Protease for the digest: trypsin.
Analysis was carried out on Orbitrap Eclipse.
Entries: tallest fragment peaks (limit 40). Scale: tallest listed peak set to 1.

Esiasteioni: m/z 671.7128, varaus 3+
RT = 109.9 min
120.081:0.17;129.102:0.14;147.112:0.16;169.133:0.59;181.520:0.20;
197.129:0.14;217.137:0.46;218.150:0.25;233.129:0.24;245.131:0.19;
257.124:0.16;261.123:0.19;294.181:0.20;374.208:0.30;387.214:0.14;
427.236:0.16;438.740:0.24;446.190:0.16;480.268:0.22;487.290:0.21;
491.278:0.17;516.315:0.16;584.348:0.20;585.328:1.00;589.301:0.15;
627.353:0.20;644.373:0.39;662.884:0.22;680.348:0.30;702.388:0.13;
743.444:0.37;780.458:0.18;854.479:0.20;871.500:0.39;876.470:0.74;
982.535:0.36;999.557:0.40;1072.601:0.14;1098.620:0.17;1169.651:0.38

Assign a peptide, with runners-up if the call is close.
LMSTGVIAAAVQQVQQAVAK
Estimated confidence: 0.99
Other candidates: none close

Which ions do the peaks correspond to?
147.112 y1+
218.150 y2+
516.315 y5+
644.373 y6+
743.444 y7+
871.500 y8+
999.557 y9+
1098.620 y10+
1169.651 y11+
245.131 b2+
589.301 b6+
702.388 b7+
129.102 y1-H2O+
627.353 y6-NH3+
854.479 y8-NH3+
982.535 y9-NH3+
217.137 a2+
257.124 QQ internal